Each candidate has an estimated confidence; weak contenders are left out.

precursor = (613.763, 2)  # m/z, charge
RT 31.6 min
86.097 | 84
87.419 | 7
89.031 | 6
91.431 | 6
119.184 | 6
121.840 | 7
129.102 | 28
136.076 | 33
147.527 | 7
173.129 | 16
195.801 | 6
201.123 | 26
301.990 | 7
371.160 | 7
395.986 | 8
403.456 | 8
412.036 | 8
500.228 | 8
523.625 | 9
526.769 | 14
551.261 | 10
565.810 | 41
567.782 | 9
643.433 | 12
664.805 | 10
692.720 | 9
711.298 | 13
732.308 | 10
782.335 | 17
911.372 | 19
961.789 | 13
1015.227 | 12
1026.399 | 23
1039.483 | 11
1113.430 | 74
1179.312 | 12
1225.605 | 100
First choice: LSDEAERDEY 99%
Modifications: none
Molecular formula: C50H75N13O23
Calculated mass: 1225.5099 Da
Intensity explained: 44%
Bond coverage: 5 of 9
Protein match: Lactotransferrin (LTF, P02788)
Protein's organism: Homo sapiens
Neutral mass: 1225.511 Da
Order not shown by the fragments: E6-Y10
Annotated peaks:
86.097 | 84 = imm(L/I)
87.419 | 7 = ?
89.031 | 6 = ?
91.431 | 6 = ?
119.184 | 6 = ?
121.840 | 7 = ?
129.102 | 28 = ?
136.076 | 33 = imm(Y)
147.527 | 7 = ?
173.129 | 16 = a2
195.801 | 6 = ?
201.123 | 26 = b2
301.990 | 7 = ?
371.160 | 7 = ?
395.986 | 8 = ?
403.456 | 8 = ?
412.036 | 8 = ?
500.228 | 8 = ?
523.625 | 9 = ?
526.769 | 14 = ?
551.261 | 10 = ?
565.810 | 41 = ?
567.782 | 9 = ?
643.433 | 12 = ?
664.805 | 10 = ?
692.720 | 9 = ?
711.298 | 13 = y5
732.308 | 10 = ?
782.335 | 17 = y6
911.372 | 19 = y7
961.789 | 13 = ?
1015.227 | 12 = ?
1026.399 | 23 = y8
1039.483 | 11 = ?
1113.430 | 74 = y9
1179.312 | 12 = ?
1225.605 | 100 = ?

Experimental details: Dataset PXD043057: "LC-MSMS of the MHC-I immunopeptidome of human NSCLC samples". organism=Homo sapiens. Digestion enzyme: none used. Spectrometer: orbitrap.